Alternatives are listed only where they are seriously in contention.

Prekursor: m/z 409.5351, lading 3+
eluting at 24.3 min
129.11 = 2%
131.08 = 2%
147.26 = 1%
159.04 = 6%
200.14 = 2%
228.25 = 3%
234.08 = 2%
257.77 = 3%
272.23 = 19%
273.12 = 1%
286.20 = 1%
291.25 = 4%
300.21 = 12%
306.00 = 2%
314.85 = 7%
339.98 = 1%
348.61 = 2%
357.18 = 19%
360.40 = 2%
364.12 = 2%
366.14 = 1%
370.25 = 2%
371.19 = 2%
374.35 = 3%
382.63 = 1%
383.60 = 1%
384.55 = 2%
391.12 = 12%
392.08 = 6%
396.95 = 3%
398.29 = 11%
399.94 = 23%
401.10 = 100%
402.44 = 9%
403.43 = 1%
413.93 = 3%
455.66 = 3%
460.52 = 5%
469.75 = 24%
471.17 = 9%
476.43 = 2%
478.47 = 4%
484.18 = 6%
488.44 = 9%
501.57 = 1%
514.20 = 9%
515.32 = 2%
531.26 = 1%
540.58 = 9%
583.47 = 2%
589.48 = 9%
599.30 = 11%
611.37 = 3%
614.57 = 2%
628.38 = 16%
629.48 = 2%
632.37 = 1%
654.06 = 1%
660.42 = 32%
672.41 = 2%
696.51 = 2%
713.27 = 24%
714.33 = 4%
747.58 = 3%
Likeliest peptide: HFDAQNIEPR, probability 99%
Precursor error: -0.4 ppm | Intensity explained: 56% | Cleavages seen: 6 of 9 | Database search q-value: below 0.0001 | Order not fixed by the main ion series: H1-D3, P9-R10
Peak annotations:
129.11 = 2% <?>
131.08 = 2% <?>
147.26 = 1% <?>
159.04 = 6% <?>
200.14 = 2% <?>
228.25 = 3% <?>
234.08 = 2% <?>
257.77 = 3% <y4++>
272.23 = 19% <y2>
273.12 = 1% <?>
286.20 = 1% <?>
291.25 = 4% <?>
300.21 = 12% <b5++>
306.00 = 2% <?>
314.85 = 7% <y5++>
339.98 = 1% <?>
348.61 = 2% <?>
357.18 = 19% <b6++>
360.40 = 2% <?>
364.12 = 2% <?>
366.14 = 1% <?>
370.25 = 2% <?>
371.19 = 2% <?>
374.35 = 3% <?>
382.63 = 1% <?>
383.60 = 1% <?>
384.55 = 2% <?>
391.12 = 12% <?>
392.08 = 6% <?>
396.95 = 3% <?>
398.29 = 11% <?>
399.94 = 23% <b3>
401.10 = 100% <y3>
402.44 = 9% <?>
403.43 = 1% <?>
413.93 = 3% <?>
455.66 = 3% <?>
460.52 = 5% <?>
469.75 = 24% <?>
471.17 = 9% <b4>
476.43 = 2% <?>
478.47 = 4% <b8++>
484.18 = 6% <?>
488.44 = 9% <?>
501.57 = 1% <?>
514.20 = 9% <y4>
515.32 = 2% <y4 13C>
531.26 = 1% <?>
540.58 = 9% <?>
583.47 = 2% <?>
589.48 = 9% <?>
599.30 = 11% <b5>
611.37 = 3% <?>
614.57 = 2% <?>
628.38 = 16% <y5>
629.48 = 2% <y5 13C>
632.37 = 1% <?>
654.06 = 1% <?>
660.42 = 32% <?>
672.41 = 2% <?>
696.51 = 2% <?>
713.27 = 24% <b6>
714.33 = 4% <b6 13C>
747.58 = 3% <?>

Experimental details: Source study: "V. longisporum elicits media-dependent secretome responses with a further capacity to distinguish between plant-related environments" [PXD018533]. Source species: Verticillium longisporum. Experimental condition: strain: Vl43; material: culture supernatant (exoproteome); medium: simulated xylem medium; time: 4 days in test medium after 4 days pre-culture. Peptides were generated by digestion with trypsin. Precursors were fragmented using CID; instrument: LTQ Orbitrap Velos. The fragment scans are low resolution (about ±0.5 m/z).